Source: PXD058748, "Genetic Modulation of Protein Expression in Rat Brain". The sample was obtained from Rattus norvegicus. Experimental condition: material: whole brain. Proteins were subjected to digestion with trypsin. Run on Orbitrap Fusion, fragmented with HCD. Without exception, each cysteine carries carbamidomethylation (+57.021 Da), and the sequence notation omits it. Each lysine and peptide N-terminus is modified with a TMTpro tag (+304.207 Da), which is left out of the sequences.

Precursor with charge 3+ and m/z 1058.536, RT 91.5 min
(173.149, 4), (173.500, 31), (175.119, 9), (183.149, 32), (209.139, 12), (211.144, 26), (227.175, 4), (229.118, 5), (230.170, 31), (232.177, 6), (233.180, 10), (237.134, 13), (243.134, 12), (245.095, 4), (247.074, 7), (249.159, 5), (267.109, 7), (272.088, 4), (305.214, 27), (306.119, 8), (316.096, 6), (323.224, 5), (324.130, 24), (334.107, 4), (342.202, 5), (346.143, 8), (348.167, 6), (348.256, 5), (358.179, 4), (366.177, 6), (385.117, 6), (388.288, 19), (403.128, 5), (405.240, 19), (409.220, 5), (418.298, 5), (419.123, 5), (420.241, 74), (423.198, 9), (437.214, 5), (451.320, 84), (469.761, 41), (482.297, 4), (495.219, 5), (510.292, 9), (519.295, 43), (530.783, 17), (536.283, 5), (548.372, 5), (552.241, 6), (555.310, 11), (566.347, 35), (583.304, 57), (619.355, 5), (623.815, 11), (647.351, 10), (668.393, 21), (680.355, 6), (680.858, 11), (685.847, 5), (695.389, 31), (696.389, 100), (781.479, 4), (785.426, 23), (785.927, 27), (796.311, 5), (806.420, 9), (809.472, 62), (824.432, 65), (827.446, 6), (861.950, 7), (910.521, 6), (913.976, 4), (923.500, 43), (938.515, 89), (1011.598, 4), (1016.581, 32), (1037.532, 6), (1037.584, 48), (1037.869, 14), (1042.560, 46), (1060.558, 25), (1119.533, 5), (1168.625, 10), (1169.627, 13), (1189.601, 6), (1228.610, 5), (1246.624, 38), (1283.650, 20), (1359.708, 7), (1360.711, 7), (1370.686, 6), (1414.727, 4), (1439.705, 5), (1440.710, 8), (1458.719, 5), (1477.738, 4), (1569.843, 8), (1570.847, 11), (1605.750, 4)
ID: DYIIEVMDSSM[Oxidation]PLIGEHVEEDK (near certain)
Mods: oxidation on M11
Chemical formula: C126[13C]14H223N27[15N]4O47S2
Theoretical neutral mass: 3172.5805 Da
Intensity explained: 74%
Cleavages seen: 19 of 21
Protein: Synapsin-3 (Syn3, O70441)
Location: 360-381
Measured neutral mass: 3172.586 Da
Residues whose order the peaks leave open: S10-M11, P12-L13
Ion assignments: 451.320 -> y1, 566.347 -> y2, 695.389 -> y3, 824.432 -> y4, 923.500 -> y5, 1060.558 -> y6, 530.783 -> y6++, 1189.601 -> y7, 1246.624 -> y8, 623.815 -> y8++, 1359.708 -> y9, 680.355 -> y9++, 1569.843 -> y11, 785.426 -> y11++, 420.241 -> b1, 583.304 -> b2, 696.389 -> b3, 809.472 -> b4, 938.515 -> b5, 1037.584 -> b6, 1168.625 -> b7, 1283.650 -> b8, 1370.686 -> b9, 806.420 -> y4-H2O, 1228.610 -> y8-H2O, 1439.705 -> b10-H2O, 555.310 -> a2, 668.393 -> a3, 781.479 -> a4, 910.521 -> a5, 183.149 -> int PL-CO, 209.139 -> int HV-CO, 211.144 -> int PL, 227.175 -> int II, 229.118 -> int EV, 237.134 -> int HV, 243.134 -> int IE, 245.095 -> int M[Oxidation]P, 247.074 -> int MD, 267.109 -> int EH, 306.119 -> int GEH-H2O, 316.096 -> int MDS-H2O, 324.130 -> int GEH, 334.107 -> int MDS, 342.202 -> int IEV, 346.143 -> int VMD, 348.167 -> int EHV-H2O, 358.179 -> int M[Oxidation]PL, 366.177 -> int EHV, 423.198 -> int GEHV, 437.214 -> int IGEH, 495.219 -> int EHVE, 510.292 -> int PLIGE, 647.351 -> int PLIGEH, 305.214 -> whole tag, 785.927 -> y11++ isotope, 1169.627 -> b7 isotope, 1360.711 -> y9 isotope, 1440.710 -> b10-H2O isotope, 1570.847 -> y11 isotope